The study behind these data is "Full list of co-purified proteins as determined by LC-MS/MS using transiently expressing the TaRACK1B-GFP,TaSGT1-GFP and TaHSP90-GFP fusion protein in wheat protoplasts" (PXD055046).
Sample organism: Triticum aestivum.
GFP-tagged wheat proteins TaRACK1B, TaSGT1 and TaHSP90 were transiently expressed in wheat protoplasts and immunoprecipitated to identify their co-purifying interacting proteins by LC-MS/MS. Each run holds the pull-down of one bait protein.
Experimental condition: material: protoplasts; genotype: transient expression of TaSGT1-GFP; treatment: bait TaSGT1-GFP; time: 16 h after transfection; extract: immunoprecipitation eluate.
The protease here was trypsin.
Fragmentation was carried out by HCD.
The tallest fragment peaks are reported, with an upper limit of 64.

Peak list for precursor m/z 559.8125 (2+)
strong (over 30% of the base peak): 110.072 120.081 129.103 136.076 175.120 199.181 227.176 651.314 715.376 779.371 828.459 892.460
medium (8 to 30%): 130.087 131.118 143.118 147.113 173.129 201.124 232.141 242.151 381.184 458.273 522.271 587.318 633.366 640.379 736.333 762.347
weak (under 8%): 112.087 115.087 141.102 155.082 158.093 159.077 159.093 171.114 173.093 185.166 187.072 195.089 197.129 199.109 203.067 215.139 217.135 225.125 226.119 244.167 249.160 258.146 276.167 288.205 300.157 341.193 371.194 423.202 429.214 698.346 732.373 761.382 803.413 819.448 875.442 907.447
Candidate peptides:
1) LILQEVM[+15.9949]TR, probability 0.99
Formula: C48H87N13O15S | Explained intensity: 49% | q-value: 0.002 | Neutral mass: 1117.610 Da | Residues the ladder does not order: none
Fragment annotation: 175.12 is y1 +R | 276.17 is y2 +T | 423.20 is y3 +M[+15.9949] | 522.27 is y4 +V | 651.31 is y5 +E | 779.37 is y6 +Q | 892.46 is y7 +L | 227.18 is b2 +LI | 158.09 is y1-NH3 | 458.27 is y4-CH4SO | 587.32 is y5-CH4SO | 715.38 is y6-CH4SO | 762.35 is y6-NH3 | 381.18 is y6-H2O^2 | 828.46 is y7-CH4SO | 199.18 is a2 | 371.19 is int(LQE) | 112.09 is imm R-NH3